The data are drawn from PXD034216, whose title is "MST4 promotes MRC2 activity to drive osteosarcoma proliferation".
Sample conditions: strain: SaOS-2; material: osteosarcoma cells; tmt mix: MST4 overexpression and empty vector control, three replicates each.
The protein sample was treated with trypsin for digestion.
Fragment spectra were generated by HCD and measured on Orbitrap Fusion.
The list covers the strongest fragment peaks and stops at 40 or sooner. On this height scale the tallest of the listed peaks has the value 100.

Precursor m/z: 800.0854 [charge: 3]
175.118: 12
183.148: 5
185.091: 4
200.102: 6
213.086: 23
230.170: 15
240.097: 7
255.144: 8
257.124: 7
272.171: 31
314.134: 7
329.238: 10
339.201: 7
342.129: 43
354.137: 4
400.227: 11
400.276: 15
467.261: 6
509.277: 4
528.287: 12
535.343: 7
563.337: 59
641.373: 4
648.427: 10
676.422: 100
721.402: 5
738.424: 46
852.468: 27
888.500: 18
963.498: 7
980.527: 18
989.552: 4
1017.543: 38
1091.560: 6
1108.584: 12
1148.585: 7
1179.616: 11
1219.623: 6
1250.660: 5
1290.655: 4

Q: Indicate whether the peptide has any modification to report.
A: Yes. What should be reported: a TMT 6/10/11-plex tag on the N-terminus.

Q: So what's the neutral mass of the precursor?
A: Using (m/z − 1.00728) × 3, the mass is 2397.234 Da.

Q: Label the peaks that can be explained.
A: y1 +R at 175.118, y2 +P at 272.171, y3 +Q at 400.227, y4 +Q at 528.287, y5 +L at 641.373, y6 +P at 738.424, y7 +N at 852.468, y8 +Q at 980.527, y9 +Q at 1108.584, y10 +A at 1179.616, y11 +A at 1250.660, b1 +[TMT6plex]-V at 329.238, b2 +A at 400.276, b3 +Y at 563.337, b4 +I at 676.422, b6 +PD at 888.500, b7 +E at 1017.543, b8 +M at 1148.585, b9 +A at 1219.623, b10 +A at 1290.655, y2-NH3 at 255.144, y6-NH3 at 721.402, y8-NH3 at 963.498, y9-NH3 at 1091.560, a3 at 535.343, a4 at 648.427, a7 at 989.552, internal PD-CO at 185.091, internal AQ at 200.102, internal PD at 213.086, internal QQ at 257.124, internal PLQ at 339.201, internal PDE at 342.129, internal PLQQ at 467.261, cleaved tag at 230.170

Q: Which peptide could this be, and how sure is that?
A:
#1 [TMT6plex]-VAYIPDEMAAQQNPLQQPR (confidence 99%)

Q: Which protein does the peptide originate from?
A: Insulin-like growth factor 2 mRNA-binding protein 3 (IGF2BP3, O00425), residues 151 to 169.

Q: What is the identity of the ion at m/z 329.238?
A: At m/z 329.238 the ion is b1, which denotes the first residue (V), charge 1+.

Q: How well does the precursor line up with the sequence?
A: From the calculated m/z, 800.0844, an error of +1.3 ppm follows.

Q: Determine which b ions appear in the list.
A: b1, b2, b3, b4, b6, b7, b8, b9 and b10.